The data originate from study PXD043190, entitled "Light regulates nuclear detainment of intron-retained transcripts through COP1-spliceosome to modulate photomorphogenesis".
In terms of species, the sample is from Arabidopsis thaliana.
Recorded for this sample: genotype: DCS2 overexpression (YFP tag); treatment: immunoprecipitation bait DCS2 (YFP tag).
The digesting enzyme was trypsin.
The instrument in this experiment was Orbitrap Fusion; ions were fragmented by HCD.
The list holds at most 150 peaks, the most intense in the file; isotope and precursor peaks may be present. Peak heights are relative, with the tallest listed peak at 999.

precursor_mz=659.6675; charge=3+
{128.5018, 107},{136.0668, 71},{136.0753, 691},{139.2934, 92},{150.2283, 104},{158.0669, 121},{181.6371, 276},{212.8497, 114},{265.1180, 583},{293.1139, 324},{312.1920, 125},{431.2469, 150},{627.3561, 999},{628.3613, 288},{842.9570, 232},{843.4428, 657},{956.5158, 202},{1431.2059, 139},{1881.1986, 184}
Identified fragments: imm Y (136.0753) | a_2 (265.1180) | b_2 (293.1139) | y_5 (627.3561) | y_5 isotope (628.3613) | y_15++ (842.9570) | y_7 (843.4428) | y_8 (956.5158)
What it could be:
#1 YEGTVDIDKITDPVQQR 90%
Modified residues: none
Formula: C85H137N23O31
Calculated monoisotopic mass: 1975.9851 Da
Precursor mass error: -2.2 ppm
Cleavage: one end was not made by the enzyme